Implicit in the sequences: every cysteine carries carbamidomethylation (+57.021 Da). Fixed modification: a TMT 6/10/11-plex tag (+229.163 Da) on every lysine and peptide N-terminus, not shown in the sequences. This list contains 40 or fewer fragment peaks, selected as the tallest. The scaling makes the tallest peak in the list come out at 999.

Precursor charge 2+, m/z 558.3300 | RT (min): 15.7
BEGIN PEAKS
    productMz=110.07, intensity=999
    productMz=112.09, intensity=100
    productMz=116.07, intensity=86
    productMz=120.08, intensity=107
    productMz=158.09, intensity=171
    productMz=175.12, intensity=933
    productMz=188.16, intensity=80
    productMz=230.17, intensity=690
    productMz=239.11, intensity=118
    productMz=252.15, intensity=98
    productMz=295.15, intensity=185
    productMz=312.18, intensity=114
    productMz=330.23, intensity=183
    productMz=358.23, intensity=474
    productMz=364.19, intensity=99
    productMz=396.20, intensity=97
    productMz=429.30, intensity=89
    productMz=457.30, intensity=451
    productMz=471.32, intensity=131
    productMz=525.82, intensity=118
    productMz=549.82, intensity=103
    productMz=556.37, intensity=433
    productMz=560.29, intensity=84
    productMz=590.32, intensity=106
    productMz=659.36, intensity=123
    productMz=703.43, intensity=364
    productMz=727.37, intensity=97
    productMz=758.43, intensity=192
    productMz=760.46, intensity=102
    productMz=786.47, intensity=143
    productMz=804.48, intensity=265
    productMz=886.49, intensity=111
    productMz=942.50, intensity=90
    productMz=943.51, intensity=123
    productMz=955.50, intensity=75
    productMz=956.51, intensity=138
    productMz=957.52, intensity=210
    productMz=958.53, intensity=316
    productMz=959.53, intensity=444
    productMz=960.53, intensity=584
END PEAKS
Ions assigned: 175.12 y1 +R | 312.18 y2 +H | 560.29 y4 +FT | 659.36 y5 +V | 758.43 y6 +V | 358.23 b1 +Q | 457.30 b2 +V | 556.37 b3 +V | 703.43 b4 +F | 804.48 b5 +T | 158.09 y1-NH3 | 295.15 y2-NH3 | 396.20 y3-NH3 | 786.47 b5-H2O | 330.23 a1 | 429.30 a2 | 549.82 prec-NH3++ | 239.11 internal TH | 110.07 imm H | 112.09 imm R-NH3 | 120.08 imm F | 230.17 tag ion
Top candidate: QVVFTHR (confidence 99%)
Modifications: only the fixed ones
Chemical formula: C48[13C]4H83N14[15N]O12
Calculated mass: 1114.6450 Da
Precursor error: +0.4 ppm
Cleavages seen: 6 of 6
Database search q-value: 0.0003
Neutral mass: 1114.645 Da
Residues whose order the peaks leave open: none

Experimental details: Sample: Homo sapiens. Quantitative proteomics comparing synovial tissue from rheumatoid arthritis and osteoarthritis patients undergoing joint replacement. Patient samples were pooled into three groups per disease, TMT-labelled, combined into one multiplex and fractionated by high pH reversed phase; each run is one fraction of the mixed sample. Enzyme used for proteolysis: trypsin. Peptides were fragmented with HCD and the spectra were recorded on Q Exactive.